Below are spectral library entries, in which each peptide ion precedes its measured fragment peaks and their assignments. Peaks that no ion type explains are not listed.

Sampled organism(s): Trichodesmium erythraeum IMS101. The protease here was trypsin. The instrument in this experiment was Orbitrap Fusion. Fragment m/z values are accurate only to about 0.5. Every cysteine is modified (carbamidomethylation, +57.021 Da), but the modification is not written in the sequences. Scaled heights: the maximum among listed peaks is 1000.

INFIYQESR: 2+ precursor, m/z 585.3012
136.01, 322 "imm Y"
157.02, 152 "y1-H2O"
158.01, 160 "y1-NH3"
175.06, 271 "y1"
200.07, 244 "a2"
228.06, 642 "b2"
244.07, 224 "y2-H2O"
260.09, 148 "y4 2+"
262.06, 235 "y2"
373.12, 182 "y3-H2O"
375.13, 231 "b3"
519.14, 155 "y4"
576.22, 197 "prec-H2O 2+"
682.23, 1000 "y5"
683.16, 418 "y5 iso1"
795.31, 567 "y6"
796.36, 363 "y6 iso1"
942.31, 562 "y7"
943.26, 344 "y7 iso1"
1056.42, 471 "y8"
1057.42, 215 "y8 iso1"
Conf.: 0.99

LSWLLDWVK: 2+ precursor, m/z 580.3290
147.02, 120 "y1"
158.99, 1000 "imm W"
173.02, 260 "a2"
201.13, 105 "b2"
246.11, 164 "y2"
274.05, 291 "y4 2+"
369.01, 231 "b3-H2O"
387.08, 121 "b3"
432.19, 329 "y3"
482.23, 102 "b4-H2O"
500.14, 176 "b4"
547.21, 235 "y4"
548.15, 85 "y4 iso1"
660.26, 586 "y5"
661.30, 126 "y5 iso1"
773.34, 620 "y6"
774.36, 380 "y6 iso1"
959.41, 222 "y7"
960.37, 63 "y7 iso1"
1046.44, 151 "y8"
1047.45, 104 "y8 iso1"
Conf.: 0.99

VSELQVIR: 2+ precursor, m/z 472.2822
157.01, 107 "y1-H2O"
159.05, 214 "a2"
169.09, 338 "b2-H2O"
175.07, 392 "y1"
187.03, 121 "b2"
270.12, 116 "y2-H2O"
288.07, 107 "a3 or y2"
298.13, 114 "b3-H2O"
387.24, 167 "y3"
411.08, 114 "b4-H2O"
498.20, 102 "y4-NH3"
515.25, 417 "y4"
516.29, 178 "y4 iso1"
539.21, 307 "b5-H2O"
611.28, 169 "y5-NH3"
628.32, 537 "y5"
638.28, 108 "b6-H2O"
757.36, 750 "y6"
758.36, 358 "y6 iso1"
844.38, 1000 "y7"
Conf.: 0.99

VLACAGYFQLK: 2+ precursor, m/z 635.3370
129.16, 46 "y1-H2O"
136.05, 63 "imm Y"
147.12, 75 "y1"
185.15, 1000 "a2"
213.16, 718 "b2"
242.14, 65 "y2-H2O"
260.14, 164 "y2"
284.18, 136 "b3"
370.19, 143 "y3-H2O"
371.17, 191 "y3-NH3"
388.23, 192 "y3"
493.66, 50 "y8 2+"
535.26, 431 "y4"
536.30, 88 "y4 iso1"
680.31, 57 "y5-H2O"
698.28, 146 "y5"
699.28, 66 "y5 iso1"
738.28, 54 "y6-NH3"
755.32, 711 "y6"
756.29, 229 "y6 iso1"
826.33, 732 "y7"
827.39, 281 "y7 iso1"
969.37, 48 "y8-NH3"
986.34, 352 "y8"
987.34, 165 "y8 iso1"
1057.42, 722 "y9"
1058.41, 354 "y9 iso1"
1170.42, 57 "y10"
Conf.: 0.99